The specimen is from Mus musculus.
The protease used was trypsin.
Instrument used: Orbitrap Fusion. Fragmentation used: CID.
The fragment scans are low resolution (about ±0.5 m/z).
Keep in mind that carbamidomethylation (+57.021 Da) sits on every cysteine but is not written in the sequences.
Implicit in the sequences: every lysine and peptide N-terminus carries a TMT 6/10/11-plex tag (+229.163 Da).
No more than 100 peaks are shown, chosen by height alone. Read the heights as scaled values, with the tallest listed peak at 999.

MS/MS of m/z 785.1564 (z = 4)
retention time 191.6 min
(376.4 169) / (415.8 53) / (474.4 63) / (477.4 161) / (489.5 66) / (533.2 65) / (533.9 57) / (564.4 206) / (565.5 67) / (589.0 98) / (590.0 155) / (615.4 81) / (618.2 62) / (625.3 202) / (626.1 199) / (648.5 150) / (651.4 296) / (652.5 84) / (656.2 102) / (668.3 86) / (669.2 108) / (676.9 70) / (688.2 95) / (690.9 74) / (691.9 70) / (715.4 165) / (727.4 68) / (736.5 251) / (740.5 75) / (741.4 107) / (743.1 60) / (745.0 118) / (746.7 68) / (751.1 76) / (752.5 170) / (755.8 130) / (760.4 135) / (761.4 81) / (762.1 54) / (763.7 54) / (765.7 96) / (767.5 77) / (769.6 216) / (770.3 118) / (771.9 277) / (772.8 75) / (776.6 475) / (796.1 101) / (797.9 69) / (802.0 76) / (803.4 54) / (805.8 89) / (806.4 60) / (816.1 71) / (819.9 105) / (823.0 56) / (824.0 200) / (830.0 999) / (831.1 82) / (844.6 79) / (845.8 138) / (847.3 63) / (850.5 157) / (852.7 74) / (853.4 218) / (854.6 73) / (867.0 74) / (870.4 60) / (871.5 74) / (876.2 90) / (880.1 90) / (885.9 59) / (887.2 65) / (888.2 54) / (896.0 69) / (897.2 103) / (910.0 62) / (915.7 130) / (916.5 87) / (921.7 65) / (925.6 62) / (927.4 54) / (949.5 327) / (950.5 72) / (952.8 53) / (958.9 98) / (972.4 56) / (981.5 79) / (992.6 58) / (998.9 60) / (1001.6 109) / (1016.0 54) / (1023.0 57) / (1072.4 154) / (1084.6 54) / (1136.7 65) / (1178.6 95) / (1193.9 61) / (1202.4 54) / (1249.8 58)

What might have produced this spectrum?
QLS[+79.9663]LEGAGLAMEEFKENTSSTK (almost certain)

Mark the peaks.
651.4 y4, 564.4 y3, 752.5 y5, 376.4 y1, 477.4 y2, 1072.4 b15++, 819.9 b13++, 1178.6 b9, 652.5 y4 13C, 844.6 b14-H3PO4++, 565.5 y3 13C, 1136.7 b16++, 1249.8 b10

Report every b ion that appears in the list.
b9, b10, b13, b15 and b16.